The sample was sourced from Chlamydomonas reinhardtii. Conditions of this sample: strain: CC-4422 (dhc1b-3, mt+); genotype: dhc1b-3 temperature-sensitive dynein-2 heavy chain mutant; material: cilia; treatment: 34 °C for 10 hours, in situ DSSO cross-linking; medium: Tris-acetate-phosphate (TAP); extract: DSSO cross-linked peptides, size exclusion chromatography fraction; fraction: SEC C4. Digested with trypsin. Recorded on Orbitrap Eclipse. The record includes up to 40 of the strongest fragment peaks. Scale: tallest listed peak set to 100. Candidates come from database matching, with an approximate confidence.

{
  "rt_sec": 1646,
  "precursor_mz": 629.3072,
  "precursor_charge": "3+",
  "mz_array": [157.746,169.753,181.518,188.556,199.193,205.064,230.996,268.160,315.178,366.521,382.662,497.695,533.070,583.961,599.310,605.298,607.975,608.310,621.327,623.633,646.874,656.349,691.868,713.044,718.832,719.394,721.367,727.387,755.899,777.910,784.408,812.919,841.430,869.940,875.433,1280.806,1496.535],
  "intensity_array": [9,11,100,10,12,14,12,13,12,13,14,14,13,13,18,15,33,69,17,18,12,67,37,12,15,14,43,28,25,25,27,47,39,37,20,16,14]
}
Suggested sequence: M(ox)GGGGGAAGGGIFGSPGGPPRR
Probability: 90%
Chemical formula: C78H124N28O25S; Theoretical neutral mass: 1884.9013 Da; Precursor error: -0.8 ppm; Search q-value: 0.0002; Protein's organism: Chlamydomonas reinhardtii
Labelled peaks:
205.064  b2
607.975  p-CH4SO+++
608.310  p-CH4SO+++ iso1
623.633  p-NH3+++
656.349  y14++
691.868  y15++
719.394  y7-NH3
727.387  y16++
755.899  y17++
784.408  y18++
812.919  y19++
841.430  y20++
869.940  y21++